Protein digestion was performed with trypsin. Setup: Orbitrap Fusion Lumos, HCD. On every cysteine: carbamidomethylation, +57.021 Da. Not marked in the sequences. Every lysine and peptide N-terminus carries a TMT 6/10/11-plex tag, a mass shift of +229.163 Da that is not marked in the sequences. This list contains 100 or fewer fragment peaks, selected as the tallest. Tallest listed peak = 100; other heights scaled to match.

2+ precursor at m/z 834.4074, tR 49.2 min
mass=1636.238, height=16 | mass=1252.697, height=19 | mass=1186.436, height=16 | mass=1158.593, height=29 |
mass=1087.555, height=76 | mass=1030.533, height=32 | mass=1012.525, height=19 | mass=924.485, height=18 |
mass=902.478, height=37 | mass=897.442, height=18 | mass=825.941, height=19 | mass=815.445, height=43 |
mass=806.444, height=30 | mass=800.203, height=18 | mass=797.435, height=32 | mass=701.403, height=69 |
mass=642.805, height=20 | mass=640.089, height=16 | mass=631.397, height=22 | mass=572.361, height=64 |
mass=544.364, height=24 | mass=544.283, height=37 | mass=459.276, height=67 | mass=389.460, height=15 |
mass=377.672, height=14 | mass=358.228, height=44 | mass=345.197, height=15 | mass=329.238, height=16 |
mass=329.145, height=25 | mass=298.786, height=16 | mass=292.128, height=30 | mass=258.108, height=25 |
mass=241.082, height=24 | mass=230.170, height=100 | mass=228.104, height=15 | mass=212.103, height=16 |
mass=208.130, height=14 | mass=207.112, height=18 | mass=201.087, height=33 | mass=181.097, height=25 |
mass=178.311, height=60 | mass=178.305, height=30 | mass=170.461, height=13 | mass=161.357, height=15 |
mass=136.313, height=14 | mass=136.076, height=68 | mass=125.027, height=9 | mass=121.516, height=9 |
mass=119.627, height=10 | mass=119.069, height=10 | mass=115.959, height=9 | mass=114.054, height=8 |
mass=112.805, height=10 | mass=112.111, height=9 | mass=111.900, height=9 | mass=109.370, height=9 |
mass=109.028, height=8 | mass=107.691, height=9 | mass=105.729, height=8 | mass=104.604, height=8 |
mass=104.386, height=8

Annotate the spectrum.
358.228 [b_1+], 459.276 [b_2+], 572.361 [b_3+], 701.403 [b_4+], 815.445 [b_5+], 902.478 [b_6+], 1030.533 [b_7+], 1087.555 [b_8+], 1158.593 [b_9+], 201.087 [y_2-H2O+], 329.145 [y_3-H2O+], 797.435 [b_5-H2O+], 1012.525 [b_7-H2O+], 544.364 [a_3+], 258.108 [int(QE)], 292.128 [int(YQ)], 136.076 [immonium Y], 230.170 [whole tag]

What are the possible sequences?
QTIENSQGAYQEA (prob. 99%)

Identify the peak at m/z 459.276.
At m/z 459.276: b_2+, corresponding to the first 2 residues (QT), charge 1+.

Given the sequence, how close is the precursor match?
Calculated m/z: 834.4073; error: +0.1 ppm.